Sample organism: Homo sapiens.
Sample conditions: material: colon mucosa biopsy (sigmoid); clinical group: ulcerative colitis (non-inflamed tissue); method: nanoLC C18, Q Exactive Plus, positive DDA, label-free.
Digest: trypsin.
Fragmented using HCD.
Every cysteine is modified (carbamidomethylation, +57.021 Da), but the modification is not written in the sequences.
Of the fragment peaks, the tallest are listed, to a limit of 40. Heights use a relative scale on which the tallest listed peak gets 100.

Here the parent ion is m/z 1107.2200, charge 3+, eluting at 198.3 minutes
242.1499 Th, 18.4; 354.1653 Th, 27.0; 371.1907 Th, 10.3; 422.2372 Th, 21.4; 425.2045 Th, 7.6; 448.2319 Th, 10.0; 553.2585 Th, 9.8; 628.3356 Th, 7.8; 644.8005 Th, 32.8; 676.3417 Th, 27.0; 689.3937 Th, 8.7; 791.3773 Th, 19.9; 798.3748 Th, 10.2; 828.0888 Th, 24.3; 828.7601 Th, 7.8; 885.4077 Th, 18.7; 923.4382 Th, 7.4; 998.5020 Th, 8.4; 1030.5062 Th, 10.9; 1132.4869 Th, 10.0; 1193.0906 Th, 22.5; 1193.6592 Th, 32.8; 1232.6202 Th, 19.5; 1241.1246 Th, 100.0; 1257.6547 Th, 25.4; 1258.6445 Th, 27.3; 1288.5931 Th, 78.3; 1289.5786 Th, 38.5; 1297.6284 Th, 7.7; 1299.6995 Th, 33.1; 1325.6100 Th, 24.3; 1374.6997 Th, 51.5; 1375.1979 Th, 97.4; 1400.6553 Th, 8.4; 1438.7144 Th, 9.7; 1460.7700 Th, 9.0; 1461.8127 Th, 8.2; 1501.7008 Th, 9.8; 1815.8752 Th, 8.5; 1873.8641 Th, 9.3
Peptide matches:
* QLEAEPGLPPVQPVFITVDPERDDVEAMAR selected as M+1 75%
* QLEAEPGLPPVQ[+0.9840]PVFITVDPERDDVEAMAR 10%
Organism: Homo sapiens
Neutral mass: 3318.638 Da (M+1 peak)
Fragment assignments for the first candidate:
448.2319	y4
676.3417	y6
791.3773	y7
1288.5931	y11
644.8005	y11^2
1030.5062	y18^2
1241.1246	y22^2
1374.6997	y25^2
242.1499	b2
371.1907	b3
923.4382	y16-H2O^2
1232.6202	y22-NH3^2
354.1653	b3-NH3
425.2045	b4-NH3
553.2585	b5-H2O
422.2372	int(PPVQ)
1375.1979	y25^2 isotope